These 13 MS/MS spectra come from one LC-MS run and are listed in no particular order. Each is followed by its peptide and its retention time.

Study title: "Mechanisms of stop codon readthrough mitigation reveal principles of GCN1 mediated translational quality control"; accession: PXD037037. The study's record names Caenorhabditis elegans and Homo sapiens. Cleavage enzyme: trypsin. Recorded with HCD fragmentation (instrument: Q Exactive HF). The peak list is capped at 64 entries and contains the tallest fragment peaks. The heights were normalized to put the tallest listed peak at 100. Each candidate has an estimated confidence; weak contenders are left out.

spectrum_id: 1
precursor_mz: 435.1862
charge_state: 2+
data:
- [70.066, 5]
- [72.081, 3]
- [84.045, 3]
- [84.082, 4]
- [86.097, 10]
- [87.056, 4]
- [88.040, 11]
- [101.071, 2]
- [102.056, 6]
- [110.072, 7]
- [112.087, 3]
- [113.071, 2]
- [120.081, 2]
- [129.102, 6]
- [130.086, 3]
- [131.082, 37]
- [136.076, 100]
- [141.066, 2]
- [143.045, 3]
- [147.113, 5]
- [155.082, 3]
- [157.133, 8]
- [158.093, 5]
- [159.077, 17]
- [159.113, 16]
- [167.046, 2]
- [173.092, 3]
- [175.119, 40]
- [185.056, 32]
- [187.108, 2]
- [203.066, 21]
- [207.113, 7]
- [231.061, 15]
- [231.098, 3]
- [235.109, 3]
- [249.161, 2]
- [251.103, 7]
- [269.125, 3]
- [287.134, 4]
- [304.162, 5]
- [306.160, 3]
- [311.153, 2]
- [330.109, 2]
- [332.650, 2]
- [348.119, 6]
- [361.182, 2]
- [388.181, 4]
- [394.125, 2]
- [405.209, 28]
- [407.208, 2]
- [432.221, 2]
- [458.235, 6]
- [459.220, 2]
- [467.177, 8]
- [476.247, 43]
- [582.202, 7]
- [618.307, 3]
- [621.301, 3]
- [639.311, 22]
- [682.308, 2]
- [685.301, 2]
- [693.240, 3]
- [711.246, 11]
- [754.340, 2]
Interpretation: DDYATER
Conf.: very high
Peak identities:
136.076 imm. Y
476.247 y4
175.119 y1
405.209 y3
639.311 y5
203.066 a2
231.061 b2
88.040 a1
207.113 internal YA-CO
458.235 y4-H2O
102.056 imm. E
304.162 y2
158.093 y1-NH3
388.181 y3-NH3
287.134 y2-NH3
621.301 y5-H2O
173.092 internal AT
84.045 imm. E-H2O
235.109 internal YA
112.087 imm. R-NH3
155.082 internal AT-H2O
231.098 internal TE
459.220 y4-NH3
394.125 b3
754.340 y6
311.153 y5-H2O(2+)
Retention time: 15.7 min

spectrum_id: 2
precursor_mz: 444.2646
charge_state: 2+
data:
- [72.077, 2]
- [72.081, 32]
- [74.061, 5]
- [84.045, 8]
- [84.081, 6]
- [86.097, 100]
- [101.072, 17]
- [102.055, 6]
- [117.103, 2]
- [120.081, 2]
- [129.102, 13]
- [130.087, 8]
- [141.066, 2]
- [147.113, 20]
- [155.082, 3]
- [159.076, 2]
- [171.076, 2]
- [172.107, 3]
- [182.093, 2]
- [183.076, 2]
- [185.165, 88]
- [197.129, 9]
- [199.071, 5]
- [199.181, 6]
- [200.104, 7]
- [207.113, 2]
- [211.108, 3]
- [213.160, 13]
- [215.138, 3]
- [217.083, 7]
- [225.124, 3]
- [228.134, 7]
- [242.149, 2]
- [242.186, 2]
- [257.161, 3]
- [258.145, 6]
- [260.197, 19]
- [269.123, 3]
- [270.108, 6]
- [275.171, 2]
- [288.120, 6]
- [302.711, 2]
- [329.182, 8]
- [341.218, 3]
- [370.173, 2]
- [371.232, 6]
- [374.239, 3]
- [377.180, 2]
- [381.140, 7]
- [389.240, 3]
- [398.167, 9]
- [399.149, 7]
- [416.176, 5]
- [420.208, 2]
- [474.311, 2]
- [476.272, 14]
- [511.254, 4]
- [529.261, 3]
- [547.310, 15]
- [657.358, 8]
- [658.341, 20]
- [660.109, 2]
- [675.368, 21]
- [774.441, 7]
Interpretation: LVQASELK
Conf.: very high
Peak identities:
86.097 imm. L/I
185.165 a2
72.081 imm. V
675.368 y6
658.341 y6-NH3
147.113 y1
260.197 y2
101.072 imm. Q
547.310 y5
476.272 y4
129.102 y1-H2O
213.160 b2
329.182 y6-H2O(2+)
84.045 imm. E-H2O
657.358 y6-H2O
130.087 y1-NH3
774.441 y7
200.104 internal QA
217.083 internal SE
228.134 internal VQ
371.232 y3-H2O
270.108 internal ASE-H2O
84.081 imm. K-NH3
102.055 imm. E
288.120 internal ASE
416.176 internal QASE
199.071 internal SE-H2O
389.240 y3
172.107 internal QA-CO
341.218 b3
159.076 internal AS
242.186 y2-H2O
141.066 internal AS-H2O
Retention time: 40.5 min

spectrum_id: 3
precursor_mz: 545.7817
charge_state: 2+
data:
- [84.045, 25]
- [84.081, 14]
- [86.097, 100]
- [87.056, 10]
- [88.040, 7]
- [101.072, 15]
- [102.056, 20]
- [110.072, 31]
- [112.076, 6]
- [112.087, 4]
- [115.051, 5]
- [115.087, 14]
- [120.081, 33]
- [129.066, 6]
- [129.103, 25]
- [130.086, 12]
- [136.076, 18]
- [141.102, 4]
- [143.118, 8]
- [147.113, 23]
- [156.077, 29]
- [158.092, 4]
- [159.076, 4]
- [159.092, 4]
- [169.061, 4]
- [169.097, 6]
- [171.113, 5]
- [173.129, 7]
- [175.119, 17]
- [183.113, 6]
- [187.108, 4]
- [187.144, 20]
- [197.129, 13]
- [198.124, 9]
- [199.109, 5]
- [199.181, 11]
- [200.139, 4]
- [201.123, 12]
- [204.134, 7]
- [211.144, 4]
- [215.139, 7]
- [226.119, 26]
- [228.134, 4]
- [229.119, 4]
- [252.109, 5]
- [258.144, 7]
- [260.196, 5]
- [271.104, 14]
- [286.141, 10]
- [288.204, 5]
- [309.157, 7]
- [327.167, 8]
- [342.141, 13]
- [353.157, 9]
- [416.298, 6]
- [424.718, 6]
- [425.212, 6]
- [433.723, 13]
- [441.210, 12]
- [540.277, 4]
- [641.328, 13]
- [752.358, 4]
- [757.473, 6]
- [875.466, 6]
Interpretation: [Gln->pyro-Glu]-QIPQTVVADH
Conf.: very high
Peak identities:
86.097 imm. L/I
110.072 imm. H
156.077 y1
84.045 a1
101.072 imm. Q
271.104 y2
433.723 y8(2+)
641.328 y6
342.141 y3
197.129 a2
441.210 y4
286.141 internal VAD
327.167 internal PQT
88.040 imm. D
309.157 internal PQT-H2O
425.212 y8-NH3(2+)
424.718 y8-H2O(2+)
540.277 y5
752.358 y7-NH3
Retention time: 98.3 min

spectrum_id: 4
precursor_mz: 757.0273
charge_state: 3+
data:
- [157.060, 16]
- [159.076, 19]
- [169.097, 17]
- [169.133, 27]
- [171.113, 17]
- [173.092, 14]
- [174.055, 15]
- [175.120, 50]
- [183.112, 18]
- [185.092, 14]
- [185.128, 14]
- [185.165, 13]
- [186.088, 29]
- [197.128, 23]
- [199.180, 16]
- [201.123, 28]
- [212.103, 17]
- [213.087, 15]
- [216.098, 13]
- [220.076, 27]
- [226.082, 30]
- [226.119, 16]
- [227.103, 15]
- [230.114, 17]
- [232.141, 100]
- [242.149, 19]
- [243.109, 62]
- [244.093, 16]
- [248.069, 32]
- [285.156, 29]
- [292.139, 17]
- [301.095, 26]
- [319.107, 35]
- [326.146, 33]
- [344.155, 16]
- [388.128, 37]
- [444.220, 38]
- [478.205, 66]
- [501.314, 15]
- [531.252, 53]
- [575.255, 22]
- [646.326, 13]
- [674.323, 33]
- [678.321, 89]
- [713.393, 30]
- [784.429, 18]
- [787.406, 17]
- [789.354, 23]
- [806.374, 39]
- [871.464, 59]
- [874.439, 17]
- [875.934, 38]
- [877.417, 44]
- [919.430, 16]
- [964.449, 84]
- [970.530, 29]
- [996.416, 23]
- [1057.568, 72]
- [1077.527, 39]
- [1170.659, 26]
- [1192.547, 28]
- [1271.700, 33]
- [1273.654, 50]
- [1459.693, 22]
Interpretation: C[Carbamidomethyl]SASIPGHGEPVISAQFSPDGR
Conf.: very high
Peak identities:
232.141 y2
678.321 y6
964.449 y9
478.205 internal PGHGE
531.252 y5
175.120 y1
1273.654 y12
877.417 y8
806.374 y7
1077.527 y10
444.220 y4
875.934 y17(2+)
388.128 b4-H2O
319.107 b3
248.069 b2
1192.547 b12
201.123 internal SI
220.076 a2
169.133 internal PV-CO
301.095 b3-H2O
789.354 y7-NH3
197.128 internal PV
996.416 b10
575.255 internal PGHGEP
159.076 internal SA
183.112 internal SI-H2O
292.139 internal PGH
227.103 internal EP
213.087 internal PD
185.092 internal SP
Likely interfering peptide: NQTLSVSAPDLAAAR, charge 2, m/z 757.41; its peaks: b2 243.109, b3 344.155, y5 501.314, y7 713.393, y8 784.429, y9 871.464, y10 970.530, y11 1057.568, y13 1271.700
Retention time: 97.5 min

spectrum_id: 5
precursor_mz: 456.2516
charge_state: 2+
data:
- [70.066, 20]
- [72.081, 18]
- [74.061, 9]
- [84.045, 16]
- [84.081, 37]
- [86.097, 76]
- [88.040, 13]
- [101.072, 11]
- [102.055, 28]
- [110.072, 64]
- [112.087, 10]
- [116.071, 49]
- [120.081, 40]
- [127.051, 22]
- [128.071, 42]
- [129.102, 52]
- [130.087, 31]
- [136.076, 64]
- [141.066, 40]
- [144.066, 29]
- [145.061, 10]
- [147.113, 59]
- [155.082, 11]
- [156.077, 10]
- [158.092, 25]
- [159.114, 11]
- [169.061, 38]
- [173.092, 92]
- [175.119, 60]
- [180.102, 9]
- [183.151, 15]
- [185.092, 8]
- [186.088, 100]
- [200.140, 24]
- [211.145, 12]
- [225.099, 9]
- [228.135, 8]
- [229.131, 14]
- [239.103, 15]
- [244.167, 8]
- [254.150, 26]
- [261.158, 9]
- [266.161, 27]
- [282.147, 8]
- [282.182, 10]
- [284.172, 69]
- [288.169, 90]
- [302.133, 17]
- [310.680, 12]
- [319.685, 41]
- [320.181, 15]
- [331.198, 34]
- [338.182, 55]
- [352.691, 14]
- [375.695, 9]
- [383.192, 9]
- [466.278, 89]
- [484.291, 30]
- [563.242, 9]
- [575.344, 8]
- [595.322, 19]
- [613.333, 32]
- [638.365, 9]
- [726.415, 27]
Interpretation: ANLETVHK
Conf.: very high
Peak identities:
186.088 b2
466.278 y4-H2O
86.097 imm. L/I
284.172 y2
110.072 imm. H
147.113 y1
338.182 internal TVH
129.102 y1-H2O
169.061 b2-NH3
84.081 imm. K-NH3
613.333 y5
130.087 y1-NH3
484.291 y4
102.055 imm. E
266.161 y2-H2O
726.415 y6
158.092 a2
595.322 y5-H2O
72.081 imm. V
84.045 imm. E-H2O
74.061 imm. T
282.147 b3-NH3
Retention time: 14.9 min

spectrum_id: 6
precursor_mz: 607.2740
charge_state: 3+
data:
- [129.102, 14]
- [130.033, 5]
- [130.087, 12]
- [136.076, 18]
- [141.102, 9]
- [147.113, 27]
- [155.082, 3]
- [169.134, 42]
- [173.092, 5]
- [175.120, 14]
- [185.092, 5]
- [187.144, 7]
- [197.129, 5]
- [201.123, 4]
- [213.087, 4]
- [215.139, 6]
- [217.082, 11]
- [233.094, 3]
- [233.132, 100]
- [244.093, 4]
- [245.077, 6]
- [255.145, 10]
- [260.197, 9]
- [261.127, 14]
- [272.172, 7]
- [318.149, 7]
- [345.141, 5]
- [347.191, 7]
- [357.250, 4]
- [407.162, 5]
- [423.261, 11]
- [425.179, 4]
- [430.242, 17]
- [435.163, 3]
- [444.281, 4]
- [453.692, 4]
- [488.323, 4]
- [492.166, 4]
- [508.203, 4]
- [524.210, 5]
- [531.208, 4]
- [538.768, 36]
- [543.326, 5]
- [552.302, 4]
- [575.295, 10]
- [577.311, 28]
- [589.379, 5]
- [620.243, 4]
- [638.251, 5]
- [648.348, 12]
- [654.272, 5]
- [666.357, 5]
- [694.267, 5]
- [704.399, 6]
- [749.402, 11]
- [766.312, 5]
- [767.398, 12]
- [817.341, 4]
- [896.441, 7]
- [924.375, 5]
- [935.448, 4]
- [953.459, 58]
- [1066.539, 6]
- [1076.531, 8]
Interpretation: EADHANQTGM[Oxidation]TAFGTPR
Conf.: very high
Peak identities:
953.459 y9
577.311 y5
430.242 y4
175.120 y1
648.348 y6
749.402 y7
255.145 y2-NH3
896.441 y8
272.172 y2
924.375 b9
407.162 internal TGM[Oxidation]T
638.251 b6
173.092 a2
524.210 b5
766.312 b7
453.692 b9-H2O(2+)
620.243 b6-H2O
935.448 y9-H2O
425.179 b8-H2O(2+)
435.163 b4-H2O
Likely interfering peptide: M[Oxidation]IGETNEYIK, charge 2, m/z 607.29; its peaks: y1 147.113, y2 260.197, b2 261.127, b3 318.149, y3 423.261, y4 552.302, y6 767.398, y9 1066.539
Retention time: 56.4 min

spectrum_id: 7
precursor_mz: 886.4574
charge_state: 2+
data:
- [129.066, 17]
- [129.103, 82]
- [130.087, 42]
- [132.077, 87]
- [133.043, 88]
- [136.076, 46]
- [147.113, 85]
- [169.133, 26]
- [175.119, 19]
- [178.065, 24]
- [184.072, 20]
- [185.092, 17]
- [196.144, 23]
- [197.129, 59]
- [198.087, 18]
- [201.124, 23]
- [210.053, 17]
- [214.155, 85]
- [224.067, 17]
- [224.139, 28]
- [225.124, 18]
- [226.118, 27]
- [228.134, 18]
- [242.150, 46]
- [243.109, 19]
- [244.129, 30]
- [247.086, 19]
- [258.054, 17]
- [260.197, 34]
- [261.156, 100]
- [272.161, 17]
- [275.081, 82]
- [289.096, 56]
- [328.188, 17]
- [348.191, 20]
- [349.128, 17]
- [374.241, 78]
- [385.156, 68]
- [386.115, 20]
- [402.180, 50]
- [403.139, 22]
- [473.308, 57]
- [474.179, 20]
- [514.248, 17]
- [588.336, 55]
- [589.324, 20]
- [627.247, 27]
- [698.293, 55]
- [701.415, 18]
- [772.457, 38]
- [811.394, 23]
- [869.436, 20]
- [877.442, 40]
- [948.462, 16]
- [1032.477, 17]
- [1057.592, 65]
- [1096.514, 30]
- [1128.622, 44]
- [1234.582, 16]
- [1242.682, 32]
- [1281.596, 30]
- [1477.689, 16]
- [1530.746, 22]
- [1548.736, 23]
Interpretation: QLC[Carbamidomethyl]QNAGLDALDVLNK
Conf.: very high
Peak identities:
261.156 y2
133.043 imm. C(cam)
147.113 y1
214.155 a2
129.103 y1-H2O
374.241 y3
385.156 b3-NH3
1057.592 y10
473.308 y4
289.096 internal C[Carbamidomethyl]Q
698.293 b6-NH3
588.336 y5
402.180 b3
242.150 b2
1128.622 y11
130.087 y1-NH3
877.442 prec-H2O(2+)
772.457 y7
1242.682 y12
244.129 y2-NH3
1281.596 b12-H2O
224.139 b2-H2O
1530.746 y14
403.139 internal C[Carbamidomethyl]QN
474.179 internal C[Carbamidomethyl]QNA
243.109 internal QN
228.134 internal LN
701.415 y6
225.124 b2-NH3
328.188 internal LDV
129.066 internal AG
Retention time: 133.8 min

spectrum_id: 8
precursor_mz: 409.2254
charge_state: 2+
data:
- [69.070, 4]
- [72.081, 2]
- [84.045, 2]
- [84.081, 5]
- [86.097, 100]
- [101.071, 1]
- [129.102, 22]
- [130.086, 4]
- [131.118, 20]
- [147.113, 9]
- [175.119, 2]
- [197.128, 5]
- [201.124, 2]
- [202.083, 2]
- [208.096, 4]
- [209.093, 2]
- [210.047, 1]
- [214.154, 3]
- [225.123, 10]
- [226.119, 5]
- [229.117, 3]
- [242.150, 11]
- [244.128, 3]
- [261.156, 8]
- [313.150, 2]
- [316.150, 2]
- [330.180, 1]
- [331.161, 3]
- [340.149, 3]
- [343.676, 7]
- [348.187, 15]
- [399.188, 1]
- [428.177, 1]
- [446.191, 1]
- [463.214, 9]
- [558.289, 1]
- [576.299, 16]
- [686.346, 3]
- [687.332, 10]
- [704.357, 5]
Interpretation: IQLDSNK
Conf.: very high
Peak identities:
86.097 imm. L/I
129.102 y1-H2O
576.299 y5
348.187 y3
242.150 b2
225.123 b2-NH3
687.332 y6-NH3
147.113 y1
463.214 y4
261.156 y2
343.676 y6-H2O(2+)
84.081 imm. K-NH3
704.357 y6
130.086 y1-NH3
244.128 y2-NH3
686.346 y6-H2O
229.117 internal LD
214.154 a2
331.161 y3-NH3
202.083 internal SN
84.045 imm. Q-NH3
316.150 internal LDS
201.124 internal LD-CO
101.071 imm. Q
330.180 y3-H2O
558.289 y5-H2O
446.191 y4-NH3
Retention time: 23.0 min

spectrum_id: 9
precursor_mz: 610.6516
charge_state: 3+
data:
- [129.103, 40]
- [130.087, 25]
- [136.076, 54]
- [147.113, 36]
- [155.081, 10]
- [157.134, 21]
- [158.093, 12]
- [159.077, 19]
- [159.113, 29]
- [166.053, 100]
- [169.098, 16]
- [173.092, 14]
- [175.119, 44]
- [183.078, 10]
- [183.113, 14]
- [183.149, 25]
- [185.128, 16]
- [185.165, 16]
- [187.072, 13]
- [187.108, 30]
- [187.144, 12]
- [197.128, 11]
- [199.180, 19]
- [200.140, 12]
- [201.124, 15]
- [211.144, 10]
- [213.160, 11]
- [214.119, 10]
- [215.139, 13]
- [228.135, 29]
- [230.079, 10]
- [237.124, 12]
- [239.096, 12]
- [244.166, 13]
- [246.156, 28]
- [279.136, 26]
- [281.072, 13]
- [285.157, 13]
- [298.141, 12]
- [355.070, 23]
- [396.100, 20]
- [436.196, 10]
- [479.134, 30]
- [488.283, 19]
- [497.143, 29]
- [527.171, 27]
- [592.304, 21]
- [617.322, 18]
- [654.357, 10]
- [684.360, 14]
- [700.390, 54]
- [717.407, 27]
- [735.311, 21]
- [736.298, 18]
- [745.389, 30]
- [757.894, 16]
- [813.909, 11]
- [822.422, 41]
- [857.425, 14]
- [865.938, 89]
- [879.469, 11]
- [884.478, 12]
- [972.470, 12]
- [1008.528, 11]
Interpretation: VSEDSRLNALQELEAR
Conf.: very high
Peak identities:
865.938 y15(2+)
700.390 y12(2+)
175.119 y1
822.422 y14(2+)
187.108 b2
745.389 y6
159.113 a2
246.156 y2
488.283 y4
617.322 y5
169.098 b2-H2O
757.894 y13(2+)
857.425 y15-NH3(2+)
972.470 b9
298.141 b3-H2O
158.093 y1-NH3
813.909 y14-NH3(2+)
Retention time: 99.8 min

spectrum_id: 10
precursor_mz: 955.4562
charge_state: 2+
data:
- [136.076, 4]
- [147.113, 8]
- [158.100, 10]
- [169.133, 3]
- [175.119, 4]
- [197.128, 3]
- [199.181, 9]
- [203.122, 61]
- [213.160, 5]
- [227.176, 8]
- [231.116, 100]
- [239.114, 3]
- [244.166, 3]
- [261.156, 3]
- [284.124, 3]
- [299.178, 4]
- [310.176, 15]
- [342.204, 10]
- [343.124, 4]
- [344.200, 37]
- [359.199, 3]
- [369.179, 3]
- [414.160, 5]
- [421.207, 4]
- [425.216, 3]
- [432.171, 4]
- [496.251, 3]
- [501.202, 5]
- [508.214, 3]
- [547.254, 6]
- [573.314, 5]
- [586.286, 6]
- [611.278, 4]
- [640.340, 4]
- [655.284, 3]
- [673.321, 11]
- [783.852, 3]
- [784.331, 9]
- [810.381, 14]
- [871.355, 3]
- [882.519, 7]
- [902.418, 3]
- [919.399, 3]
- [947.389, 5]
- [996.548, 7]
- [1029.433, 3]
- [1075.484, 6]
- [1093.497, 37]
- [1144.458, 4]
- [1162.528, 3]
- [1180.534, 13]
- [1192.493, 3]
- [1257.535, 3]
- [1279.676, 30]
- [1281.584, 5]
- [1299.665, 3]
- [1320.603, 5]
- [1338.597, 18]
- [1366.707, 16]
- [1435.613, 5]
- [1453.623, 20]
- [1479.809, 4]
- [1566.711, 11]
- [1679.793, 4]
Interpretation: MVILDGTSPGEHSFEYK
Conf.: very high
Peak identities:
231.116 b2
203.122 a2
1093.497 y9
344.200 b3
1453.623 y13
1338.597 y12
310.176 y2
810.381 y6
1180.534 y10
673.321 y5
1566.711 y14
342.204 internal ILD
199.181 internal IL-CO
147.113 y1
227.176 internal IL
547.254 y9(2+)
1075.484 y9-H2O
586.286 y4
1281.584 y11
1435.613 y13-H2O
213.160 internal VI
421.207 y3-H2O
1679.793 y15
136.076 imm. Y
783.852 y14(2+)
508.214 internal PGEHS
655.284 internal PGEHSF
1162.528 y10-H2O
284.124 internal PGE
Retention time: 101.5 min

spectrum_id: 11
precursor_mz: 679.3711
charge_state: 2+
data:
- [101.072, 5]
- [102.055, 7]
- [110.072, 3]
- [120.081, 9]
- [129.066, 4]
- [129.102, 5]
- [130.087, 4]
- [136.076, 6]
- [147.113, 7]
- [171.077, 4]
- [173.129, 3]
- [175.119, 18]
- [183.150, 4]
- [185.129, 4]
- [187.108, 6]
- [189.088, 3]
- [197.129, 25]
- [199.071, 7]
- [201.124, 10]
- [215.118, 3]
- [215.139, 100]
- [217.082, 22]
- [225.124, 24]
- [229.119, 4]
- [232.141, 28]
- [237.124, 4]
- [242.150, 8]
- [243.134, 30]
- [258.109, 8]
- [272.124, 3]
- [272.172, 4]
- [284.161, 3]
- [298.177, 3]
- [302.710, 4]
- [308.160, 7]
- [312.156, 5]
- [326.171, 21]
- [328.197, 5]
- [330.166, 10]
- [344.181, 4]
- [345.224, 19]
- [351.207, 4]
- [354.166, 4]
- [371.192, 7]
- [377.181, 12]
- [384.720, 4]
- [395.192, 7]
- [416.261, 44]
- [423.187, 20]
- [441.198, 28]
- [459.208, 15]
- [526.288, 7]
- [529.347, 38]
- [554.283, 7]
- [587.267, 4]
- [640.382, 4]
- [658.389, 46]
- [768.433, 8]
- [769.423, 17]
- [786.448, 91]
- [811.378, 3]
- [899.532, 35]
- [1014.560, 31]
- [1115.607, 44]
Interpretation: ELTDIQEIALGR
Conf.: very high
Peak identities:
215.139 a2
786.448 y7
658.389 y6
1115.607 y10
416.261 y4
529.347 y5
899.532 y8
1014.560 y9
243.134 b2
441.198 b4-H2O
232.141 y2
225.124 b2-H2O
217.082 internal TD
326.171 b3-H2O
345.224 y3
175.119 y1
769.423 y7-NH3
459.208 b4
201.124 internal DI-CO
330.166 internal LTD
768.433 y7-H2O
242.150 internal IQ
258.109 internal QE
102.055 a1
199.071 internal TD-H2O
371.192 internal IQE
554.283 b5-H2O
312.156 internal LTD-H2O
328.197 y3-NH3
101.072 imm. Q
384.720 y7-H2O(2+)
185.129 internal IA
229.119 internal DI
640.382 y6-H2O
344.181 b3
811.378 b7-H2O
189.088 internal TD-CO
Retention time: 123.2 min

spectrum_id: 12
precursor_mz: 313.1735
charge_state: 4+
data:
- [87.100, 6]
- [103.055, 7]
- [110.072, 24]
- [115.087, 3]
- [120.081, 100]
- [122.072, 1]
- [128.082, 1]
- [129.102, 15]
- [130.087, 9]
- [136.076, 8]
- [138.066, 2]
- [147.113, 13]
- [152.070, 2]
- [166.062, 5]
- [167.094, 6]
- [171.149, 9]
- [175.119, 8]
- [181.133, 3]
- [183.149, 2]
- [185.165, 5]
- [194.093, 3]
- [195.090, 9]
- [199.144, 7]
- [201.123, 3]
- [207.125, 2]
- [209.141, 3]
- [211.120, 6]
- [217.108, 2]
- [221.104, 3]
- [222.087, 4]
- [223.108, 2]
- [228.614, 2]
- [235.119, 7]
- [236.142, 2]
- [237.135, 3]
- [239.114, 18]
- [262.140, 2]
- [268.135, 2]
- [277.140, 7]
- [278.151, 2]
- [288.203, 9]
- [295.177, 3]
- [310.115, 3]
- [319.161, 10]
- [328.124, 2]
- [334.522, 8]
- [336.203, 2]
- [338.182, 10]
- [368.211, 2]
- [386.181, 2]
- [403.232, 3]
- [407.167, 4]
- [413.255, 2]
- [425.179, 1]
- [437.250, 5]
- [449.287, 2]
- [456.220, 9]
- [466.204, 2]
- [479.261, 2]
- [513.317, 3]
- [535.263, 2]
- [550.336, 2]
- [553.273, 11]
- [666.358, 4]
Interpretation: FTHVVLPHGDK
Conf.: very high
Peak identities:
120.081 imm. F
110.072 imm. H
239.114 internal TH
129.102 y1-H2O
147.113 y1
553.273 y5
319.161 y3
338.182 internal THV
171.149 internal VV-CO
130.087 y1-NH3
456.220 y4
334.522 y9(3+)
199.144 internal VV
277.140 y5(2+)
235.119 internal PH
211.120 internal TH-CO
437.250 internal THVV
407.167 internal PHGD
666.358 y6
209.141 internal HV-CO
310.115 internal HGD
237.135 internal HV
221.104 internal TH-H2O
386.181 b3
228.614 y4(2+)
207.125 internal PH-CO
535.263 y5-H2O
336.203 internal HVV
262.140 y2
268.135 y5-H2O(2+)
449.287 internal HVVL
Retention time: 43.1 min

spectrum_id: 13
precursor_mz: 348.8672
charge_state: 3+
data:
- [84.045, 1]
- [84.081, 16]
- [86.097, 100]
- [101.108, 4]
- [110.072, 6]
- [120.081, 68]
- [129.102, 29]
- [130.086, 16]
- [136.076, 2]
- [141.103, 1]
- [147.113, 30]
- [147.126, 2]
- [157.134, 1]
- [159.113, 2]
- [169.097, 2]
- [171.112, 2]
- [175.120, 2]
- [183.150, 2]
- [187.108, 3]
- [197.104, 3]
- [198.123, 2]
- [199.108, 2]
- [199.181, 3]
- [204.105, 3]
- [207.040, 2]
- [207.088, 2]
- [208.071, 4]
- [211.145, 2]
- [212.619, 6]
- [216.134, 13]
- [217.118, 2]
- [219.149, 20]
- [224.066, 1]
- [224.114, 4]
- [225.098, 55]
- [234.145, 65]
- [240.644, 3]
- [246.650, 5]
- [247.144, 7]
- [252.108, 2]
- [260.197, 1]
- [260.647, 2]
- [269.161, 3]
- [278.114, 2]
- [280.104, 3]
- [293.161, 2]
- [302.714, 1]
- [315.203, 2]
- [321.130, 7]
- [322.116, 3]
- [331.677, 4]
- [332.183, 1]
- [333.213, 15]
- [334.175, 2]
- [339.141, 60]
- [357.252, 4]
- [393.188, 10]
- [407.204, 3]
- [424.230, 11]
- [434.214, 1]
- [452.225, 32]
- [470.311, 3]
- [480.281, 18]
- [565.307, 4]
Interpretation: SHNLLFVSK
Conf.: very high
Peak identities:
86.097 imm. L/I
120.081 imm. F
234.145 y2
339.141 b3
225.098 b2
452.225 b4
147.113 y1
129.102 y1-H2O
219.149 internal FV-CO
480.281 y4
84.081 imm. K-NH3
130.086 y1-NH3
333.213 y3
216.134 y2-H2O
424.230 a4
247.144 internal FV
321.130 b3-H2O
110.072 imm. H
101.108 imm. K
565.307 b5
224.114 internal HN-CO
322.116 b3-NH3
187.108 internal VS
240.644 y4(2+)
197.104 a2
169.097 internal VS-H2O
252.108 internal HN
159.113 internal VS-CO
217.118 y2-NH3
334.175 internal FVS
315.203 y3-H2O
207.088 b2-H2O
434.214 b4-H2O
Retention time: 63.3 min